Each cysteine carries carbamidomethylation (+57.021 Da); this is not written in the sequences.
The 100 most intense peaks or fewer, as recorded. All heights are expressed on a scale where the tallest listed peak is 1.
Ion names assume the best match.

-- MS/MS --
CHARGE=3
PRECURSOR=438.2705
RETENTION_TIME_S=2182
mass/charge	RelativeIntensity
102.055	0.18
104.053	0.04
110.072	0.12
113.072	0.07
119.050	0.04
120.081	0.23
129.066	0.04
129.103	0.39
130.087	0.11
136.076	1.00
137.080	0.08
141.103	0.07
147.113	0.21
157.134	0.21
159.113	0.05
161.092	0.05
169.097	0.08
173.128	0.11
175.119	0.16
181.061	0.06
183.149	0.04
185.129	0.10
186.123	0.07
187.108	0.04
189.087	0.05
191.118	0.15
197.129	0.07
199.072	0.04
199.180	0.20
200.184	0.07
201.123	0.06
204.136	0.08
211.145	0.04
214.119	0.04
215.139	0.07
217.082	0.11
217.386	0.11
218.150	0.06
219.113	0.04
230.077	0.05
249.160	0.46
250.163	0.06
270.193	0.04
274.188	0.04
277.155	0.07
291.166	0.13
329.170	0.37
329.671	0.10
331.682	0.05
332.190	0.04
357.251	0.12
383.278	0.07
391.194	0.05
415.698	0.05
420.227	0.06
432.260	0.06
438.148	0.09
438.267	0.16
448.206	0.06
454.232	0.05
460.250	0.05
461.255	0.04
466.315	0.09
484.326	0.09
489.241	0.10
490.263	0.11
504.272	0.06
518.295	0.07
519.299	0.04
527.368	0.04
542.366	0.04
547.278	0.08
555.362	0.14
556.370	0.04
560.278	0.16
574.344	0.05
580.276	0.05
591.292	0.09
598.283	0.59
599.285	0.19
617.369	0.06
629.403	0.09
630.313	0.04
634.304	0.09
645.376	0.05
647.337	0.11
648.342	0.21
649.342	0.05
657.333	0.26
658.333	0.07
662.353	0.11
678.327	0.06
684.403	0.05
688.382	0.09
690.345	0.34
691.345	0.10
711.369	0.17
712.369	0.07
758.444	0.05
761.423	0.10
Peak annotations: y1 +R (175.119), y6 (629.403), y7 +E (758.444), b2 +TI (215.139), b6 (684.403), b2-H2O (197.129), parent-H2O^3+ (432.260), parent^3+ (438.267), imm E (102.055)
Suggested sequence: TIVLQEIVGKGR
Chance of being right: 40%
Neutral mass: 1311.790 Da

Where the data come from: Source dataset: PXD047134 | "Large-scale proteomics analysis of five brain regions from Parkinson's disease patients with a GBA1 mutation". The material is from Homo sapiens. Conditions of this sample: material: brain tissue; clinical group: idiopathic Parkinson's disease. Proteins were cut into peptides with trypsin. The fragmentation method was HCD, and the measurements were made on Q Exactive HF.